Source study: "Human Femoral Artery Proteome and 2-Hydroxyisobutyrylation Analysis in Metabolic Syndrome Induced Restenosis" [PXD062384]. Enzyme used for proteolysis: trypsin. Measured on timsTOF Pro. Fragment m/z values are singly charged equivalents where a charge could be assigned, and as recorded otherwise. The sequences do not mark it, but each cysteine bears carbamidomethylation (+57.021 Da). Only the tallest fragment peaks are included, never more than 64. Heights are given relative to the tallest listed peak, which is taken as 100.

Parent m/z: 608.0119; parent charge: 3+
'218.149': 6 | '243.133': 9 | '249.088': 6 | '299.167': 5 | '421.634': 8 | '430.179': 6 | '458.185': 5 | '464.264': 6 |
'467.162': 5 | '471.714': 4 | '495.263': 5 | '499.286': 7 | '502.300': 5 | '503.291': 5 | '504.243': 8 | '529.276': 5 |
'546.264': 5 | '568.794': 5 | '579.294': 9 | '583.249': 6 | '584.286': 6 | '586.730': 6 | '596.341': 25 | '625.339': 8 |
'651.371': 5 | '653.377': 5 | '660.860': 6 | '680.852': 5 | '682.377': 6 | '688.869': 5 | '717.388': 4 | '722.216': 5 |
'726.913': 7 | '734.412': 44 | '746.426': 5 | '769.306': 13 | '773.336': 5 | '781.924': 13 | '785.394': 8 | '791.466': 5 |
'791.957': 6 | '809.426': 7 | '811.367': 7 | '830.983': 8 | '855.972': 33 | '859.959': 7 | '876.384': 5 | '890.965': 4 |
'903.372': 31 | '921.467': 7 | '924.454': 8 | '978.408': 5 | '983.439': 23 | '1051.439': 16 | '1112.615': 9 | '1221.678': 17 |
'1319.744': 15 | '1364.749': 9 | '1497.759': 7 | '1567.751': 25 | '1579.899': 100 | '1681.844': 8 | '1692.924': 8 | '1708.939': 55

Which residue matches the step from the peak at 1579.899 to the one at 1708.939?
Taking the difference yields 129.040, in agreement with glutamate (E), residue mass 129.043.

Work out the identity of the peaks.
218.149 y2, 299.167 y5²⁺, 809.426 y7, 596.341 y10²⁺, 1319.744 y11, 1579.899 y13, 1708.939 y14, 243.133 b2, 503.291 b4, 651.371 y11-H2O²⁺, 781.924 y13-NH3²⁺, 502.300 internal-LFQI

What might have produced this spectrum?
IELFQILRPDEHIAK
Est. probability: 99%

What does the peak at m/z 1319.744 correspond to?
m/z 1319.744 = y11; the last 11 residues (QILRPDEHIAK), charge 1+.

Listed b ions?
b2 and b4.

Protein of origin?
Transforming growth factor beta-3 proprotein (TGFB3, P10600), residues 168 to 182.

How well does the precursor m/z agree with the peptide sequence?
We calculate m/z 608.0122, so the error is -0.5 ppm.